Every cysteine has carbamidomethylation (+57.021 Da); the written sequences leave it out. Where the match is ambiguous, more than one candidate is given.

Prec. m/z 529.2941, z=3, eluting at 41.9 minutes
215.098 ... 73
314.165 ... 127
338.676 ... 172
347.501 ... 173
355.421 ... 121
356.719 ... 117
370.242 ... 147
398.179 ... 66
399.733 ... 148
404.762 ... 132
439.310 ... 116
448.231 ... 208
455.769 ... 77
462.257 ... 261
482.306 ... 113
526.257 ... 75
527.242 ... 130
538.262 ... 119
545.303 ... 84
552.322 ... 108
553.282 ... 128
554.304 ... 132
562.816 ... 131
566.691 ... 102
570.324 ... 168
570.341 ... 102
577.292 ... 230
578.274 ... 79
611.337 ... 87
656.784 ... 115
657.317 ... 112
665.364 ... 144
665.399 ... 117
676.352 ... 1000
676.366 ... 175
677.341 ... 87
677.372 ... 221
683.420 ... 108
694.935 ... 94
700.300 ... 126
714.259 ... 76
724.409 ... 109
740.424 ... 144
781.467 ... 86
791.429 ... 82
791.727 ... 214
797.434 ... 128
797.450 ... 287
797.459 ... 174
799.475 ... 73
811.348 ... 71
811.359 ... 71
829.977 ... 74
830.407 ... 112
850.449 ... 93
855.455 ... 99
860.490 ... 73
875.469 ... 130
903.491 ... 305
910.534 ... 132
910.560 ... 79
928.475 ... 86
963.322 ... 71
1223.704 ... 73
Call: QKIEALGGIVDVESK
Match probability: 99%
Formula: C69H120N18O24
Share of listed intensity explained: 42%
Bonds covered: 10 of 14
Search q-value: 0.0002
Protein: Chemotaxis protein CheA (NEF87_000981, A0ABY6HMG2)
Protein positions: 537-551
Organism: Candidatus Lokiarchaeum
Neutral mass: 1584.860 Da
Order not fixed by the main ion series: Q1-K2, E4-A5, E13-K15
Marked peaks:
m/z 338.676: y6++
m/z 370.242: b3
m/z 455.769: b9++
m/z 462.257: y4
m/z 552.322: b5-H2O
m/z 554.304: b11-NH3++
m/z 562.816: b11++
m/z 570.324: b5
m/z 577.292: y5
m/z 665.364: y13++
m/z 665.399: b6-H2O
m/z 676.352: y6
m/z 683.420: b6
m/z 740.424: b7
m/z 797.450: b8
m/z 903.491: y9
m/z 910.534: b9
m/z 1223.704: b12

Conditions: The sample was sourced from Candidatus Lokiarchaeum ossiferum. Conditions of this sample: material: formaldehyde-crosslinked cell lysate; treatment: IgG beads (control); extract: immunoprecipitation, on-bead digest. The digestion used trypsin. Data were collected on timsTOF HT.